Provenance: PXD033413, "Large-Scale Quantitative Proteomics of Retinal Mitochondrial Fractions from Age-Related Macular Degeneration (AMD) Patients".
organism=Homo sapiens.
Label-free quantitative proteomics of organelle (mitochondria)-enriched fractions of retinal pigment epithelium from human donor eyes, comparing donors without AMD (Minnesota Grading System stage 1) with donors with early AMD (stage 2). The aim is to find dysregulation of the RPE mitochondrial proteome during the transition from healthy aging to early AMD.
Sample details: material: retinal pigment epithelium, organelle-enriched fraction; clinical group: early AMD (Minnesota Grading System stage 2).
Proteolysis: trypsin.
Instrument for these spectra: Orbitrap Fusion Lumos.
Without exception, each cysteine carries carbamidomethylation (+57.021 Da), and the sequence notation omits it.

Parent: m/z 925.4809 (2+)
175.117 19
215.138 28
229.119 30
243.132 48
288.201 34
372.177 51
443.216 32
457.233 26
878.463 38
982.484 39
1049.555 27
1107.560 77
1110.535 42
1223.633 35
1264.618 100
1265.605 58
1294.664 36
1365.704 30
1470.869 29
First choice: LEELAALQTLCSSSISK [90%]
Elemental formula: C78H136N20O29S; Monoisotopic mass: 1848.9503 Da; Matched intensity: 44%; Cleavages seen: 7 of 16; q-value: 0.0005; Protein match: Transmembrane protein 120B (TMEM120B, A0PK00); Residues: 33-49; Residues whose order the peaks leave open: L1-E2, T9-K17
Fragment assignments: [(215.138, "a2"), (243.132, "b2"), (372.177, "b3"), (443.216, "int(EELA)"), (982.484, "y9"), (1110.535, "y10"), (1223.633, "y11"), (1294.664, "y12"), (1365.704, "y13")]